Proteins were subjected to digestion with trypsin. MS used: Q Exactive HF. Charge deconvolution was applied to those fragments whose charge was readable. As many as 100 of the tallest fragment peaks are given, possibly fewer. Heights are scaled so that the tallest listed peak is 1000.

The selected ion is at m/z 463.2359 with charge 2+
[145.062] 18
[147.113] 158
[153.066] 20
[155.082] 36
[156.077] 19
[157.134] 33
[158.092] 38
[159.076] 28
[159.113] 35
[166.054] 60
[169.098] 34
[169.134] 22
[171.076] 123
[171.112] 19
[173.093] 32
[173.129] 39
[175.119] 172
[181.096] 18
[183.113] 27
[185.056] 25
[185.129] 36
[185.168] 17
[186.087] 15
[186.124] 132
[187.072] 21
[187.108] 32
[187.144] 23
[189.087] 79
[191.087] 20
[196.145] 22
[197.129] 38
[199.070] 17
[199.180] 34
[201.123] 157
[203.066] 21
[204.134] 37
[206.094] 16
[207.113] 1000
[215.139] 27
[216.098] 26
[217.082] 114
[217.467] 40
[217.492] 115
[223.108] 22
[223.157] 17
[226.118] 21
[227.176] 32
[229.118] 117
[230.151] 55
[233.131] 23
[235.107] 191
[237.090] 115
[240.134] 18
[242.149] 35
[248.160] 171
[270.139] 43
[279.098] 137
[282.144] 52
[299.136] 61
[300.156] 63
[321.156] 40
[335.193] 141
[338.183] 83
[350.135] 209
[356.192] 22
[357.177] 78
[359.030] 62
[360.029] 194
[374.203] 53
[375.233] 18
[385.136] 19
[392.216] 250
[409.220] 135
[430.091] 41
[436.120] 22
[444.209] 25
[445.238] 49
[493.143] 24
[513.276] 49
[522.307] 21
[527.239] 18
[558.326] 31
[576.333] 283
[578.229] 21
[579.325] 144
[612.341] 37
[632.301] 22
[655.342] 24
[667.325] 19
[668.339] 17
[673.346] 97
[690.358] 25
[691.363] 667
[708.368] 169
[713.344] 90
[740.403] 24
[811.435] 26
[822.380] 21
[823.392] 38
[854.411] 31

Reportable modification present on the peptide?
Nope.

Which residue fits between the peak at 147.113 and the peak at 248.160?
With a residue mass of 101.048, threonine (T) matches the gap of 101.047.

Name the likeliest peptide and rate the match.
AYDIAGSTK - 99%

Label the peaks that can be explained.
[(147.113, "y1"), (248.160, "y2"), (335.193, "y3"), (392.216, "y4"), (576.333, "y6"), (691.363, "y7"), (235.107, "b2"), (350.135, "b3"), (230.151, "y2-18"), (374.203, "y4-18"), (445.238, "y5-18"), (558.326, "y6-18"), (673.346, "y7-18"), (207.113, "a2"), (145.062, "int(GS)"), (157.134, "int(IA-28)"), (171.076, "int(ST-18)"), (185.129, "int(IA)"), (189.087, "int(ST)"), (201.123, "int(DI-28)"), (216.098, "int(AGS)"), (229.118, "int(DI)"), (242.149, "int(IAG)"), (279.098, "int(YD)"), (300.156, "int(DIA)"), (357.177, "int(DIAG)")]